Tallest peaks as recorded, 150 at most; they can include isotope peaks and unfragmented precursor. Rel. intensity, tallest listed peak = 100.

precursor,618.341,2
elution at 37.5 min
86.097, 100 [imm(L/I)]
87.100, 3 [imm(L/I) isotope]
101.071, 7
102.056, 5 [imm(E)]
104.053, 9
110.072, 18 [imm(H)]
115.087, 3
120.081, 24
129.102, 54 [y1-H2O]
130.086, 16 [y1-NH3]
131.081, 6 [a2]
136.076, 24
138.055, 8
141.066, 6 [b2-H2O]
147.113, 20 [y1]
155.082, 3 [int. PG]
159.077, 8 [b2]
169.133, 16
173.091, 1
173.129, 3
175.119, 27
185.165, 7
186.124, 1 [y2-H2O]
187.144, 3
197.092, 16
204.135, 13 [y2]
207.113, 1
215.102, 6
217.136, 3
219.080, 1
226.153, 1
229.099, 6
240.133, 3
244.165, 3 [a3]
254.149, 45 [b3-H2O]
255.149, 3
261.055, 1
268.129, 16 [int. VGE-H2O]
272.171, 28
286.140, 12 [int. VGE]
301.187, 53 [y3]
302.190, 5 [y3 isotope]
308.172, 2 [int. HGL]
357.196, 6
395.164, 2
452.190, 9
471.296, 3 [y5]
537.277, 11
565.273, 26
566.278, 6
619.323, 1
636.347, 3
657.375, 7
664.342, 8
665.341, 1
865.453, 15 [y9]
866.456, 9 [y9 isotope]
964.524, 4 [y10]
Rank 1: GTLVGEAHGLPGK
P(correct): 99%
Modifications: none
Calculated mass: 1234.6670 Da
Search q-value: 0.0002
Precursor neutral mass: 1234.667 Da
Order not shown by the fragments: G1-T2, G5-H8, G9-L10

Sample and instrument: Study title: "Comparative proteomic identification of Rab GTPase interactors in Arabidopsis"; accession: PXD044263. The sample derives from Arabidopsis thaliana. Sample conditions: strain: Col-0; material: roots; treatment: naphthyl acetic acid; dose: 5 µM; time: 3 days after treatment (17 days growth); medium: 0.3x Murashige and Skoog, 1% sucrose, liquid; extract: anti-GFP co-immunoprecipitation of crosslinked microsomes. Enzyme: trypsin. The instrument in this experiment was Q Exactive.